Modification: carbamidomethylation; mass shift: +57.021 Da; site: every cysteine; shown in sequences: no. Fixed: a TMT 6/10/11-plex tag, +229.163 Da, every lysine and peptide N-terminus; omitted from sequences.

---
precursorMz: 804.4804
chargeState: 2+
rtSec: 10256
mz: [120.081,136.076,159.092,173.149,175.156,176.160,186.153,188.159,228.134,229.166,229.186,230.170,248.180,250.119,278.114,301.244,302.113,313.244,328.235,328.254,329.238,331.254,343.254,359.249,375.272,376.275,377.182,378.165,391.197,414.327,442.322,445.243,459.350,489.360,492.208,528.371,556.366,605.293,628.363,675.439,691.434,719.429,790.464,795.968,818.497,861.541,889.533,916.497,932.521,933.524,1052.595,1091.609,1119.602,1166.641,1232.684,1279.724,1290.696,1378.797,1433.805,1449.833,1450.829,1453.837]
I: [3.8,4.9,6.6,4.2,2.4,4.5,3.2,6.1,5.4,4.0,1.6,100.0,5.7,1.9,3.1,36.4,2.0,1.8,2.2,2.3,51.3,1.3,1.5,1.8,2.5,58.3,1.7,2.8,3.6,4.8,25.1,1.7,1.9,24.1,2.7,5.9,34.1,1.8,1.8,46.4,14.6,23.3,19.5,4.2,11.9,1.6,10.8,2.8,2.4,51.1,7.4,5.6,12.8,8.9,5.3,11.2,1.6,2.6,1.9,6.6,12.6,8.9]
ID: VLNYVDWIK
Reliability: 0.99
PTMs: only the fixed ones
Formula: C72[13C]8H124N14[15N]2O18
Calculated mass: 1606.9489 Da
Matched intensity: 87%
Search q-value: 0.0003
Protein match: Complement C1r subcomponent (C1R, P00736)
Taxon: Homo sapiens
Precursor neutral mass: 1606.946 Da
Residues whose order the peaks leave open: none
Assignments: 376.28 [y1], 489.36 [y2], 675.44 [y3], 790.46 [y4], 889.53 [y5], 1052.60 [y6], 1166.64 [y7], 1279.72 [y8], 329.24 [b1], 442.32 [b2], 556.37 [b3], 719.43 [b4], 818.50 [b5], 933.52 [b6], 1119.60 [b7], 1232.68 [b8], 359.25 [y1-NH3], 916.50 [b6-NH3], 301.24 [a1], 414.33 [a2], 528.37 [a3], 691.43 [a4], 1091.61 [a7], 795.97 [precursor-NH3++], 228.13 [internal LN], 250.12 [internal NY-CO], 278.11 [internal NY], 302.11 [internal DW], 377.18 [internal NYV], 378.17 [internal YVD], 391.20 [internal LNY], 492.21 [internal NYVD], 136.08 [imm(Y)], 159.09 [imm(W)], 230.17 [whole tag]

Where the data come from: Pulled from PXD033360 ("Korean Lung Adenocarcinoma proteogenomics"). Sample from Homo sapiens. Sample conditions: material: lung tissue; clinical group: never-smoker lung adenocarcinoma without EGFR or ALK alteration; extract: tryptic peptides, high-pH reversed-phase fraction, global proteome; fraction: 23. Peptides were generated by digestion with trypsin. Precursors were fragmented using HCD; instrument: Q Exactive.